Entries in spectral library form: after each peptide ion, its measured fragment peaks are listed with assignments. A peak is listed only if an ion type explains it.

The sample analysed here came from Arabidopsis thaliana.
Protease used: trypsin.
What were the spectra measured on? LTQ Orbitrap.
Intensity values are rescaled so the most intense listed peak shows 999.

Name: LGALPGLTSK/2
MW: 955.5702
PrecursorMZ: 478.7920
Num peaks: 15
143.118 57 a2
155.081 36 int. PG
171.112 229 b2
197.128 111 int. LT-H2O
215.139 51 int. LT
242.149 389 b3
268.166 49 int. LPG
301.678 106 y6++
335.193 100 y3
505.294 61 y5
584.341 112 y6-H2O
602.351 999 y6
715.431 136 y7
786.468 71 y8
843.491 231 y9
Certainty: 0.99

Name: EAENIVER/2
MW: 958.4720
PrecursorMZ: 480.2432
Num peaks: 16
173.091 238 a2
175.118 310 y1
183.076 175 b2-H2O
185.164 293 int. IV-CO
201.087 119 b2
213.160 68 int. IV
304.161 458 y2
312.120 124 b3-H2O
403.230 999 y3
426.161 197 b4-H2O
516.315 373 y4
539.242 118 b5-H2O
613.330 108 y5-NH3
630.356 533 y5
759.398 370 y6
830.428 93 y7
Certainty: 0.99

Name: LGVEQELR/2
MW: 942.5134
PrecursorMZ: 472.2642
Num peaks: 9
143.117 153 a2
171.112 132 b2
175.118 316 y1
288.205 261 y2
399.239 144 y3-H2O
545.307 280 y4
656.346 145 y5-H2O
674.346 999 y5
830.447 967 y7
Certainty: 0.95

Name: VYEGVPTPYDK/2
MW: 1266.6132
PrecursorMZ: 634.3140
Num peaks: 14
129.102 79 y1-H2O
136.075 692 imm. Y
235.144 746 a2
263.140 325 b2
293.113 119 int. YE
350.135 152 int. YEG
421.206 177 a4
449.201 170 b4
504.244 113 y4-H2O
522.258 866 y4
702.346 193 y6-H2O
720.357 999 y6
876.446 267 y8
1005.487 352 y9
Certainty: 0.99